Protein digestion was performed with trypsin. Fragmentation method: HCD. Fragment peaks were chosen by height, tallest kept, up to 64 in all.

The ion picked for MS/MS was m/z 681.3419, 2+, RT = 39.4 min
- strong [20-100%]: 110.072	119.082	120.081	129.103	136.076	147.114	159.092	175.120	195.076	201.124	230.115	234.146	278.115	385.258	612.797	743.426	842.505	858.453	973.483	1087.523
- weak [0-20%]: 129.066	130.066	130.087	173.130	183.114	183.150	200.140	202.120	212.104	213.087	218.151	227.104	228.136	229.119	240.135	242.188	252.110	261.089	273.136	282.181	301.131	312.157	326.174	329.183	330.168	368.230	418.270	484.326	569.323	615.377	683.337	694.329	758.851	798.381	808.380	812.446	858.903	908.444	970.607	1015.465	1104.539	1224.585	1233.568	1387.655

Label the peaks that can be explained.
- y1, 147.114
- y2, 234.146
- y4, 418.270
- y9, 1104.539
- y10, 1233.568
- b8, 1015.465
- y1-H2O, 129.103
- y1-NH3, 130.087
- y7-NH3, 858.453
- y9-NH3, 1087.523
- b2-H2O, 240.135
- imm. F, 120.081
- imm. Y, 136.076

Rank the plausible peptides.
#1 KEDNYFFALSK, 99%

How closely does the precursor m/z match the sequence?
That is an error of +2.2 ppm, since the calculated m/z is 681.3404.

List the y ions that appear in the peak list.
y1, y2, y4, y9 and y10.